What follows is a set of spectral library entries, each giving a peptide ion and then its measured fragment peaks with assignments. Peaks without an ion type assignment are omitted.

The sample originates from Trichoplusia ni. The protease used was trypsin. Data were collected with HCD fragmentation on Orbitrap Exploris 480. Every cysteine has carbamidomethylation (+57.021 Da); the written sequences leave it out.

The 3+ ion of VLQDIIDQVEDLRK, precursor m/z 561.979
	129.103|18 (y1-H2O)
	130.087|12 (y1-NH3)
	147.114|14 (y1)
	185.166|100 (a2)
	201.125|20 (DI-CO internal)
	213.162|17 (b2)
	229.120|15 (DI internal)
	242.152|14 (LQ internal)
	244.094|58 (QD internal)
	343.166|7 (DQV internal)
	357.179|51 (LQD internal)
	416.300|40 (y3)
	435.742|14 (y7-NH3^2+)
	501.767|12 (y8^2+)
	531.329|16 (y4)
	558.312|9 (y9^2+)
	558.812|10 (y9^2+ 13C)
	660.371|49 (y5)
	672.366|10 (y11^2+)
	727.395|20 (y12-H2O^2+)
	727.888|21 (y12-NH3^2+)
	759.443|26 (y6)
	870.481|10 (y7-NH3)
	887.497|30 (y7)
	1002.527|69 (y8)
	1115.612|41 (y9)
	1343.728|15 (y11)
Probability: 0.99

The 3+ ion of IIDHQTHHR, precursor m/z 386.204
	175.120|80 (y1)
	199.182|69 (a2)
	225.100|17 (DH-CO internal)
	253.095|82 (DH internal)
	266.126|17 (HQ internal)
	312.180|44 (y2)
	330.672|11 (y5-H2O^2+)
	366.180|17 (IDH internal)
	381.154|19 (DHQ internal)
	399.203|9 (y6-H2O^2+)
	408.207|100 (y6^2+)
	449.240|37 (y3)
	456.716|15 (y7-H2O^2+)
	457.210|12 (y7-NH3^2+)
	465.722|72 (y7^2+)
	513.260|14 (y8-H2O^2+)
	513.754|13 (y8-NH3^2+)
	522.263|51 (y8^2+)
	550.289|80 (y4)
	660.336|13 (y5-H2O)
	661.323|15 (y5-NH3)
	678.347|72 (y5)
	815.412|8 (y6)
Probability: 0.99

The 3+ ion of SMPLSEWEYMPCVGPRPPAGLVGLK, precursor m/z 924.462
	129.103|11 (y1-H2O)
	147.114|19 (y1)
	159.093|15 (immonium W)
	183.150|57 (PL-CO internal)
	191.086|23 (a2)
	211.145|44 (PL internal)
	219.081|14 (b2)
	280.168|12 (PLS-H2O internal)
	298.178|28 (PLS internal)
	316.132|30 (b3)
	317.220|19 (y3)
	403.165|9 (SEW internal)
	416.291|10 (y4)
	427.222|25 (PLSE internal)
	479.196|13 (WEY internal)
	532.209|10 (SEWE internal)
	759.439|100 (y15^2+)
	824.961|33 (y16^2+)
	851.543|10 (y9)
	851.776|15 (y23^3+)
	906.495|41 (y17^2+)
	906.992|54 (y17^2+ 13C)
	971.014|42 (y18^2+)
	1064.053|44 (y19^2+)
	1104.699|9 (y11)
	1128.575|11 (y20^2+)
	1161.718|21 (y12)
	1172.094|34 (y21^2+)
	1172.593|55 (y21^2+ 13C)
	1228.635|11 (y22^2+)
	1277.173|9 (y23^2+)
	1517.870|66 (y15)
	1648.915|10 (y16)
Probability: 0.99

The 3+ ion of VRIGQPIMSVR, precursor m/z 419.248
	158.093|4 (y1-NH3)
	175.120|16 (y1)
	183.151|29 (PI-CO internal)
	211.145|4 (PI internal)
	219.081|2 (MS internal)
	239.152|8 (b2-NH3)
	256.178|7 (b2)
	257.163|5 (y2-NH3)
	269.163|4 (b5-NH3^2+)
	274.189|3 (y2)
	277.676|10 (b5^2+)
	317.689|2 (b6-NH3^2+)
	326.203|7 (b6^2+)
	344.195|4 (y3-NH3)
	351.704|6 (y6^2+)
	361.222|20 (y3)
	426.285|11 (b4)
	474.252|4 (y4-H2O)
	475.235|5 (y4-NH3)
	492.263|100 (y4)
	526.350|21 (a5)
	537.319|7 (b5-NH3)
	554.345|97 (b5)
	605.348|17 (y5)
	702.401|15 (y6)
	736.488|5 (a7)
	747.456|3 (b7-NH3)
	764.481|3 (b7)
Probability: 0.99

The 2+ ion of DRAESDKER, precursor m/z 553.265
	175.120|46 (y1)
	304.163|16 (y2)
	432.258|51 (y3)
	466.211|13 (b8^2+)
	487.242|18 (y8-NH3^2+)
	495.756|100 (y8^2+)
	544.261|24 (p-H2O^2+)
	544.755|99 (p-NH3^2+)
	559.249|19 (b5)
	634.320|16 (y5)
	674.277|64 (b6)
	834.400|36 (y7)
	931.409|13 (b8)
Probability: 0.99

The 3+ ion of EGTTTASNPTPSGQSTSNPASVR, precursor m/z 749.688
	175.121|28 (y1)
	185.094|33 (PS internal)
	199.110|24 (PT internal)
	224.105|18 (PSG-H2O internal)
	242.114|12 (PSG internal)
	361.222|21 (y3)
	370.175|31 (ASNP internal)
	529.312|94 (y5)
	543.247|18 (b6-H2O)
	643.355|31 (y6)
	644.318|53 (y13^2+)
	730.386|56 (y7)
	744.323|16 (b8-H2O)
	762.334|18 (b8)
	831.441|51 (y8)
	918.468|91 (y9)
	1103.552|17 (y11)
	1190.576|25 (y12)
	1270.619|25 (y13-NH3)
	1287.633|100 (y13)
Probability: 0.99